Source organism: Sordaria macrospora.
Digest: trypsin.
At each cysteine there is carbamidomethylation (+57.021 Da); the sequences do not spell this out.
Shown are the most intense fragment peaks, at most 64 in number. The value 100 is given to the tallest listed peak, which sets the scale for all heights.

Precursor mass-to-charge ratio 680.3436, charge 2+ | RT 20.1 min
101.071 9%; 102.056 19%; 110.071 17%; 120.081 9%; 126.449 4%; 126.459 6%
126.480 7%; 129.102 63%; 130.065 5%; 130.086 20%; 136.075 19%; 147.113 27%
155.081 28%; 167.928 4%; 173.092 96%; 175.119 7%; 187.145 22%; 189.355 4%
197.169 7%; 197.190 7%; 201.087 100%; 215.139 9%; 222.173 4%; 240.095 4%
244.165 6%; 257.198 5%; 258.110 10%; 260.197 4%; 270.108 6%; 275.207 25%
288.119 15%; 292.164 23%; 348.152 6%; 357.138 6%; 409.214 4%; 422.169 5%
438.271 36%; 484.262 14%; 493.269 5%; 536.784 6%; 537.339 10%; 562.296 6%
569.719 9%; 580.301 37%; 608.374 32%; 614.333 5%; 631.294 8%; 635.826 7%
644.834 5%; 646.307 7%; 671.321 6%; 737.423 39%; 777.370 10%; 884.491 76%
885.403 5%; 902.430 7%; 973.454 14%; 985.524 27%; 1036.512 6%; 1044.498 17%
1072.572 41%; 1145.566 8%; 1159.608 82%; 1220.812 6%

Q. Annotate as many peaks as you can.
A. 147.113 [y1], 275.207 [y2], 438.271 [y3], 537.339 [y4], 608.374 [y5], 737.423 [y6], 884.491 [y7], 985.524 [y8], 493.269 [y8^2], 1072.572 [y9], 536.784 [y9^2], 1159.608 [y10], 580.301 [y10^2], 644.834 [y11^2], 201.087 [b2], 288.119 [b3], 129.102 [y1-H2O], 130.086 [y1-NH3], 257.198 [y2-H2O], 484.262 [y8-H2O^2], 635.826 [y11-H2O^2], 270.108 [b3-H2O], 357.138 [b4-H2O], 173.092 [a2], 292.164 [int(YK)], 348.152 [int(FEA)], 102.056 [Imm-E], 120.081 [Imm-F], 136.075 [Imm-Y]

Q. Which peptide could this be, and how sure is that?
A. AESSTFEAVYKK
Confidence: 99%

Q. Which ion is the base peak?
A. mz=201.087; ion=b2; description=the first 2 residues (AE), charge 1+